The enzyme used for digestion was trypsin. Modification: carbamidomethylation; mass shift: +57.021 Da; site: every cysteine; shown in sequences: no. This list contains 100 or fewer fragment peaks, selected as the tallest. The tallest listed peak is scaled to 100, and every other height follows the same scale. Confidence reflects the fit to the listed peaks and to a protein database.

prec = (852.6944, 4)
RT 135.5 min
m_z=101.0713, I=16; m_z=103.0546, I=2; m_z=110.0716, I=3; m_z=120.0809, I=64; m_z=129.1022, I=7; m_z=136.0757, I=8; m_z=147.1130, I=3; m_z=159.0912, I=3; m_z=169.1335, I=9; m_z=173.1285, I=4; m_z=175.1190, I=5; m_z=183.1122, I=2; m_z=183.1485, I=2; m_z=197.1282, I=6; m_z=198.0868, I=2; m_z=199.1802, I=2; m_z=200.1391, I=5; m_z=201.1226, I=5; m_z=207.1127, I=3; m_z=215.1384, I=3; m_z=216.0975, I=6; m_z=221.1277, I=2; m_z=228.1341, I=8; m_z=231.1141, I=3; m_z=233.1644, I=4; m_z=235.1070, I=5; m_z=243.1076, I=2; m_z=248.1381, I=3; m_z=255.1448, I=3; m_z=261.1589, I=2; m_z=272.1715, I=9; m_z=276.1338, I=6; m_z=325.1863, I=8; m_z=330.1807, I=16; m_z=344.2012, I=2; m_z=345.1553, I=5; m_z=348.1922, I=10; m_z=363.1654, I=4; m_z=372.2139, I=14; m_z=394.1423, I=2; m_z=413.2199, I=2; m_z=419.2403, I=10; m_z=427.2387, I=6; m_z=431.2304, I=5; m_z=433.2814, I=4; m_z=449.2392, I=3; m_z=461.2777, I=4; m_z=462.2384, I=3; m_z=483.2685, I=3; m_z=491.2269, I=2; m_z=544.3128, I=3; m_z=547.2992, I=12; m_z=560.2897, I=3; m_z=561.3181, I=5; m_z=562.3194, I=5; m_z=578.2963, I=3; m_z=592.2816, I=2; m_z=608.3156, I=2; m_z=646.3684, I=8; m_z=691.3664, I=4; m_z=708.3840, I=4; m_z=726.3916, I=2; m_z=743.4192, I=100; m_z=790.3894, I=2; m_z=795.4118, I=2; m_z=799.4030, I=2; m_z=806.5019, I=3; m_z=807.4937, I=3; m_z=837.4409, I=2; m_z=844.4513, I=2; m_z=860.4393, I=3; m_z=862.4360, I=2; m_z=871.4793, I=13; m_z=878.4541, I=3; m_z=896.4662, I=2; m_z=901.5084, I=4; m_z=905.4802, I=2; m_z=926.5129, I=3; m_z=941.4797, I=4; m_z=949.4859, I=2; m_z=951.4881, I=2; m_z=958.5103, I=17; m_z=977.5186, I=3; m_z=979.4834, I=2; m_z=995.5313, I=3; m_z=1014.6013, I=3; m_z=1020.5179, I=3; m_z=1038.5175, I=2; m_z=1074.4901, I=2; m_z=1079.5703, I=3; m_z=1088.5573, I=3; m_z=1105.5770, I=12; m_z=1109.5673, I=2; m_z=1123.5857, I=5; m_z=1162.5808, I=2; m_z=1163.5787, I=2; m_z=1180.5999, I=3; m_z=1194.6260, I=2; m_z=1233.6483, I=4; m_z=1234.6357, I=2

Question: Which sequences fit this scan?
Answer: LSFITFQNSAAPVQHVFSTVQFSQPVQFPR, 0.99

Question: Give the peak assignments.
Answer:
743.4192  y6+
120.0809  immonium F
958.5103  y8+
330.1807  b3-H2O+
101.0713  immonium Q
372.2139  y6++
871.4793  y7+
547.2992  y4+
1105.5770  y9+
419.2403  y3+
348.1922  b3+
272.1715  y2+
169.1335  internal PV-CO
228.1341  internal VQ
646.3684  y5+
325.1863  internal PVQ
276.1338  internal FQ
216.0975  internal SQ
197.1282  internal PV
235.1070  internal SF
175.1190  y1+
345.1553  internal QFS-H2O
562.3194  b5+
200.1391  internal VQ-CO
561.3181  internal PVQHV
201.1226  b2+
233.1644  internal FI-CO
708.3840  y12-H2O++
461.2777  b4+
433.2814  a4+
173.1285  a2+
363.1654  internal QFS
941.4797  y8-NH3+
1233.6483  y10+
215.1384  internal IT
207.1127  internal SF-CO
544.3128  b5-H2O+
462.2384  internal VQFS
110.0716  immonium H
1020.5179  b9-H2O+
248.1381  internal FQ-CO
255.1448  y2-NH3+
1180.5999  b11+
1088.5573  y9-NH3+
449.2392  internal SFIT
726.3916  y6-NH3+
1038.5175  b9+
1163.5787  b11-NH3+
979.4834  b18-NH3++
608.3156  y10-H2O++
1109.5673  b10+
261.1589  internal FI
837.4409  b7+
862.4360  b16-NH3++
243.1076  internal QN
949.4859  y25+++
491.2269  internal TFQN
951.4881  b8+
1162.5808  b11-H2O+
198.0868  internal SQ-H2O
183.1122  b2-H2O+